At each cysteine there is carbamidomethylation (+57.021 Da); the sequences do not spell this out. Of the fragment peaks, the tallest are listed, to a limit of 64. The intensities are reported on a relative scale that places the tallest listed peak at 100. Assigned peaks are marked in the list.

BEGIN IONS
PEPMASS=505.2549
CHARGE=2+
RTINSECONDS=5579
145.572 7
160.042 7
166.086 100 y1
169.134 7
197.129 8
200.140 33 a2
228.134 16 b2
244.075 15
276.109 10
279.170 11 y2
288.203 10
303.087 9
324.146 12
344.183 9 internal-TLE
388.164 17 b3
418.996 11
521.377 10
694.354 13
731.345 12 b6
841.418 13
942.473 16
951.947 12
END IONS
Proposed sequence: NLCTLELF
How sure: 95%
Other contenders: none
Modifications: only the fixed ones
Formula: C45H72N10O14S
Matched intensity: 56%
Observed mass: 1008.495 Da
Specificity: one end was not made by the enzyme
Order not shown by the fragments: N1-L2, T4-E6

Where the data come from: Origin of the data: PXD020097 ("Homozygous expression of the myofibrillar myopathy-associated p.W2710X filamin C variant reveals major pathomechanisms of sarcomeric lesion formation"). Sample from Mus musculus. Experimental condition: material: soleus muscle fiber sarcoplasm, laser-microdissected; extract: tryptic digest. Digestion of the proteins employed trypsin. What were the spectra measured on? Q Exactive.